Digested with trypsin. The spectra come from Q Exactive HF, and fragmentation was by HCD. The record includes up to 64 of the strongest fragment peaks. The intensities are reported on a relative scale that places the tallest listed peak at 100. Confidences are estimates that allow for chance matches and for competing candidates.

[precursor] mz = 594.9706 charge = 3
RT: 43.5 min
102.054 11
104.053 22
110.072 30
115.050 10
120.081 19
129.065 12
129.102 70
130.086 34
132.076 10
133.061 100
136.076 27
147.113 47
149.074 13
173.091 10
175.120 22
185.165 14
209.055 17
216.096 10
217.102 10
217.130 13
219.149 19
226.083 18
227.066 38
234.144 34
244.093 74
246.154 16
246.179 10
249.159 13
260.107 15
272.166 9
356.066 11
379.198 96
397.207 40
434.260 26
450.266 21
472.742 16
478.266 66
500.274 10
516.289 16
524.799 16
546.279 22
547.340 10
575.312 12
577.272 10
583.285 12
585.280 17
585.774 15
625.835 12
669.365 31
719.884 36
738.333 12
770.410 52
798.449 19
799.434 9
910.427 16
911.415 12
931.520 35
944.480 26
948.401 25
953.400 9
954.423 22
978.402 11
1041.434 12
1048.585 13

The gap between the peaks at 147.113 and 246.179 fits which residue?
The distance between the peaks is 99.066, which fits the residue mass of valine (V), 99.068.

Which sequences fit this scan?
DQTTSTTHINHISTVK (0.99)

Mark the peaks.
110.072 = immonium H, 129.102 = y1-18, 130.086 = y1-17, 147.113 = y1, 216.096 = a2, 226.083 = b2-18, 227.066 = b2-17, 244.093 = b2, 246.179 = y2, 434.260 = y4, 516.289 = y9-17^2, 524.799 = y9^2, 547.340 = y5, 575.312 = y10^2, 625.835 = y11^2, 669.365 = y12^2, 719.884 = y13^2, 770.410 = y14^2, 798.449 = y7, 1048.585 = y9

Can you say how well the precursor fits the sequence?
The mass error is -0.5 ppm, as the calculated m/z is 594.9709.

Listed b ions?
b2.